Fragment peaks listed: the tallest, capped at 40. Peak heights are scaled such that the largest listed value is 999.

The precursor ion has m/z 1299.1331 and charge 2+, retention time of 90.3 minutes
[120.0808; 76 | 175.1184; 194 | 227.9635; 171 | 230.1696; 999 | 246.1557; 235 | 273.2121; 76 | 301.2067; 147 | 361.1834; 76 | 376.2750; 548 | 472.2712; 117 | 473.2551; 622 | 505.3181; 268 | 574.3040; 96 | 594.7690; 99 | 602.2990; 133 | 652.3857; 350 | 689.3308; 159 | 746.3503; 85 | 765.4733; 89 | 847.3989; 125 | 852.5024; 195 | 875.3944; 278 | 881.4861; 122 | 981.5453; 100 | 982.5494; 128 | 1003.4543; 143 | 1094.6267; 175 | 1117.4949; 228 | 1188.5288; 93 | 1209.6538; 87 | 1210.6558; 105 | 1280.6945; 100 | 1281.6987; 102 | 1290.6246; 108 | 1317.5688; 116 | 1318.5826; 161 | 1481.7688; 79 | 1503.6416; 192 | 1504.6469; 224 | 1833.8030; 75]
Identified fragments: y1 (376.28), y2 (505.32), y3 (652.39), y4 (765.47), y5 (852.50), y6 (981.55), y7 (1094.63), y8 (1209.65), y9 (1280.69), b1 (301.21), b3 (473.26), b4 (602.30), b5 (689.33), b6 (746.35), b7 (875.39), b8 (1003.45), b9 (1117.49), b10 (1188.53), b11 (1317.57), b13 (1503.64), a1 (273.21), a4 (574.30), a7 (847.40), prec-NH3++ (1290.62), immonium F (120.08), whole tag (230.17), y8 iso1 (1210.66), y9 iso1 (1281.70), b11 iso1 (1318.58), b13 iso1 (1504.65)
Match: [TMT6plex]-AGDESGEQNAEADIESLFEK[TMT6plex]
Confidence: 0.99
Other contenders: none
Formula: C104[13C]8H175N25[15N]2O43
Calculated monoisotopic mass: 2596.2546 Da
Precursor mass error: -1.1 ppm
Matched intensity: 83%
Bonds covered: 18 of 19
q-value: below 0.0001
Protein: LD15904p (pzg, Q9VP57)
Species: Drosophila melanogaster
Residues the ladder does not order: G2-D3

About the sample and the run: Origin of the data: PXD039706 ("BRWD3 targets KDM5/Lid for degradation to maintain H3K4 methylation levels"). The sample analysed here came from Drosophila melanogaster. The sample: material: embryos; time: 18-24 h after egg laying; extract: anti-HA immunoprecipitation; mixed conditions: BRWD3-HA IP and Oregon-R control IP, 3 replicates each. The protein sample was treated with trypsin for digestion. Peptides were fragmented with HCD and the spectra were recorded on Orbitrap Fusion.